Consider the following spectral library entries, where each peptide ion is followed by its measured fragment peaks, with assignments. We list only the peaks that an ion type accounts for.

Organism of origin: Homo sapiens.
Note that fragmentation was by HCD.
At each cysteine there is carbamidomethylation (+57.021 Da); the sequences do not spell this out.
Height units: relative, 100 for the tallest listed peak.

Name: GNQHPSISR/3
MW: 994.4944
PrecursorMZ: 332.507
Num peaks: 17
110.073 15 H immonium
155.047 11 b2-NH3
172.073 7 b2
175.121 13 y1
245.127 6 y2-NH3
262.154 58 y2
280.166 18 y5^2+
339.689 5 y6-H2O^2+
348.696 6 y6^2+
375.238 16 y3
403.722 10 y7-H2O^2+
404.216 23 y7-NH3^2+
444.260 4 y4-H2O
461.236 8 y8-NH3^2+
462.272 20 y4
541.315 6 y5-H2O
559.325 100 y5
Certainty: very strong, 99%

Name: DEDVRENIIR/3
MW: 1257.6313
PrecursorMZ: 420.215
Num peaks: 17
175.118 6 y1
217.081 34 a2
245.076 14 b2
288.202 10 y2
360.103 4 b3
392.226 3 y6-NH3^2+
400.739 10 y6^2+
401.286 2 y3
414.216 13 parent-H2O^3+
441.760 2 y7-NH3^2+
450.273 45 y7^2+
499.272 4 y8-NH3^2+
507.786 100 y8^2+
515.329 2 y4
563.302 5 y9-H2O^2+
572.307 8 y9^2+
644.371 2 y5
Certainty: very strong, 99%

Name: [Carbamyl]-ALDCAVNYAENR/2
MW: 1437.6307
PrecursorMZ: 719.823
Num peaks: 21
102.055 22 E immonium
115.051 26 b1
133.043 17 C(cam) immonium
136.076 76 Y immonium
175.119 56 y1
201.123 20 int(LD-CO)
228.134 43 b2
229.117 29 int(LD)
289.162 33 y2
343.162 29 b3
347.102 15 int(DCA)
389.148 15 int(LDC)
418.207 16 y3
489.242 44 y4
652.305 31 y5
749.321 17 y6-NH3
766.348 100 y6
865.417 68 y7
936.453 54 y8
1096.486 39 y9
1211.512 40 y10
Certainty: very strong, 99%